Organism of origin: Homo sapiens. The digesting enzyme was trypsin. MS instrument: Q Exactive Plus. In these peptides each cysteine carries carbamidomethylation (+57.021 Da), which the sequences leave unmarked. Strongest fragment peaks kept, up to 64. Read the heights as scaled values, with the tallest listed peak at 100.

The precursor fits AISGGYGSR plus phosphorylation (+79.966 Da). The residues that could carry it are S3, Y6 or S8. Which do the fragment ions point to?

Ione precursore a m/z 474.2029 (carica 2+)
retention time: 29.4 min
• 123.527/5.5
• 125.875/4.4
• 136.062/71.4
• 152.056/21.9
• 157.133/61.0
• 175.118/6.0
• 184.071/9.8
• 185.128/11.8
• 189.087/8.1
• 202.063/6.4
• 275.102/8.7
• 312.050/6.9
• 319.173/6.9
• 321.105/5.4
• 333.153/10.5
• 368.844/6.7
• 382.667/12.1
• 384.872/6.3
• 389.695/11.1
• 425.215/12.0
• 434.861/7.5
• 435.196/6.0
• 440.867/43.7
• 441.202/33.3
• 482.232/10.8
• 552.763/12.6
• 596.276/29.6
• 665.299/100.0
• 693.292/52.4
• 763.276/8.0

The fragment evidence, y4+ at 482.232 and y6+ at 596.276, agrees with S3 but not with Y6. Agreement with y3+ at 319.173, y4+ at 482.232 and y6+ at 596.276 is found for S3 but not for S8. S3 bears the modification, and the peptide is AIS(ph)GGYGSR.

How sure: confident, 99%
Fragment annotation:
y1+ 175.118
y3+ 319.173
y4+ 482.232
y6+ 596.276
y7+ 763.276
b2+ 185.128
y7-H3PO4+ 665.299
y7-H3PO4++ 333.153
y8-H3PO4++ 389.695
a2+ 157.133
p-H3PO4++ 425.215